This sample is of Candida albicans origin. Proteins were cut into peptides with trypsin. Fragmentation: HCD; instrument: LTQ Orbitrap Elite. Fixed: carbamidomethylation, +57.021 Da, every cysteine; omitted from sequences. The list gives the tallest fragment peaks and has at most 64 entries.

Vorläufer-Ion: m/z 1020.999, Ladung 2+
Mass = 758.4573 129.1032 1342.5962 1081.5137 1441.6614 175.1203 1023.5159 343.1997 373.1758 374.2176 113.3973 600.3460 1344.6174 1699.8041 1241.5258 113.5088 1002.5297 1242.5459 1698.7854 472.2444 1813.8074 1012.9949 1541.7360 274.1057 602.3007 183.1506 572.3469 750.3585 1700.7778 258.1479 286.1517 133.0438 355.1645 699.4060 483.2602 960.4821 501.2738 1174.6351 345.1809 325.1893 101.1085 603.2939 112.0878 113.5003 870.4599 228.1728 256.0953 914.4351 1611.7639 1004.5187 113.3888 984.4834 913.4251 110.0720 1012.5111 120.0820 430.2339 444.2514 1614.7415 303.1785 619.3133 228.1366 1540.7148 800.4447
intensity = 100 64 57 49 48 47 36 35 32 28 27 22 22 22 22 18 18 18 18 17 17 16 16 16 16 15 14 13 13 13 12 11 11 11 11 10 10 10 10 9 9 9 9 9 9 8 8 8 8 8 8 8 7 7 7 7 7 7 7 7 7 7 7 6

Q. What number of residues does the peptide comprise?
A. Length: 18 residues.

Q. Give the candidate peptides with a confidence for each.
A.
1) KVN[+0.9840]SAVVTCPAYFNDAQR - confident

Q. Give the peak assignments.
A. 175.1203 is y1, 303.1785 is y2, 374.2176 is y3, 603.2939 is y5, 750.3585 is y6, 913.4251 is y7, 1081.5137 is y9, 1241.5258 is y10, 1342.5962 is y11, 1441.6614 is y12, 1540.7148 is y13, 1611.7639 is y14, 1698.7854 is y15, 1813.8074 is y16, 228.1728 is b2, 343.1997 is b3, 430.2339 is b4, 501.2738 is b5, 600.3460 is b6, 699.4060 is b7, 800.4447 is b8, 960.4821 is b9, 286.1517 is y2-17, 325.1893 is b3-18, 483.2602 is b5-18, 101.1085 is a1, 572.3469 is a6, 256.0953 is int(N[+0.9840]SA-18), 258.1479 is int(SAV), 274.1057 is int(N[+0.9840]SA), 373.1758 is int(VN[+0.9840]SA), 112.0878 is imm(R-17), 120.0820 is imm(F), 133.0438 is imm(C(cam)), 914.4351 is y7 M+1

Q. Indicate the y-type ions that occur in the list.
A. y1, y2, y3, y5, y6, y7, y9, y10, y11, y12, y13, y14, y15 and y16.